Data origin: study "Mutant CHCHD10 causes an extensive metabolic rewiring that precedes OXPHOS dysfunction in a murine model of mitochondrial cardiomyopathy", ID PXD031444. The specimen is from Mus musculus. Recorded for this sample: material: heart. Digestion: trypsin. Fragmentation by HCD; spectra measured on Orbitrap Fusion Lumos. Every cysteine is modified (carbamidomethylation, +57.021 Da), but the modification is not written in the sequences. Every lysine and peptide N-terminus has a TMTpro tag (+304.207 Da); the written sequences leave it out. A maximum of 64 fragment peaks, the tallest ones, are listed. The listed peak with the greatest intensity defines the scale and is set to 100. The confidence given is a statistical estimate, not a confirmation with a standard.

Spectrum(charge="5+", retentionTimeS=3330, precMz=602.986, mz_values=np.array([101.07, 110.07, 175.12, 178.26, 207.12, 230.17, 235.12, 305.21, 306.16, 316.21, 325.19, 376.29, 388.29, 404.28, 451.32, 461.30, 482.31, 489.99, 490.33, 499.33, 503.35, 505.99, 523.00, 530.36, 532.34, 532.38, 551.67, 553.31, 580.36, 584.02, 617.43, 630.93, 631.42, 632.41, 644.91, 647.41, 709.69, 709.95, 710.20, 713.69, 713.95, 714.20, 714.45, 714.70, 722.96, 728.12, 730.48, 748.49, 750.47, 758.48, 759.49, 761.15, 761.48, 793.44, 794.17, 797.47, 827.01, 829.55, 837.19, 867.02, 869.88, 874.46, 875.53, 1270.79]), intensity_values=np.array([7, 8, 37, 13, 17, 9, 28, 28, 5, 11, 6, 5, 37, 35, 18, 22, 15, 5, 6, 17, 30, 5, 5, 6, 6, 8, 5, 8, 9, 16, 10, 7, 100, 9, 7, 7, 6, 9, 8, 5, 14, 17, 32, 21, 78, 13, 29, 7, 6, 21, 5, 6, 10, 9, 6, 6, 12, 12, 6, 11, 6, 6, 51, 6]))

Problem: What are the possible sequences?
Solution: VVQVVKPHAPLIKFPNRR (confident, 99%)

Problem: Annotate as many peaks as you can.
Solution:
b(6) 2+ 631.42
y(9) 2+ 722.96
y(12) 2+ 875.53
y(1) 175.12
b(1) 404.28
y(9)-NH3 2+ 714.45
b(2) 503.35
b(4) 730.48
int. PH 235.12
whole tag 305.21
y(10) 2+ 758.48
b(8) 3+ 499.33
int. PH-CO 207.12
y(12) 3+ 584.02
y(9) 3+ 482.31
y(13) 3+ 728.12
b(5) 829.55
y(11) 2+ 827.01
y(12)-NH3 2+ 867.02
y(14) 3+ isotope 761.48
imm H 110.07
int. VK 532.38
b(8) 2+ 748.49
imm Q 101.07
y(17) 3+ 869.88
y(14) 3+ 761.15
int. KP 530.36
y(15) 3+ 794.17
b(9) 3+ 523.00
y(11) 3+ 551.67
a(1) 376.29
y(10) 3+ 505.99
int. PHA 306.16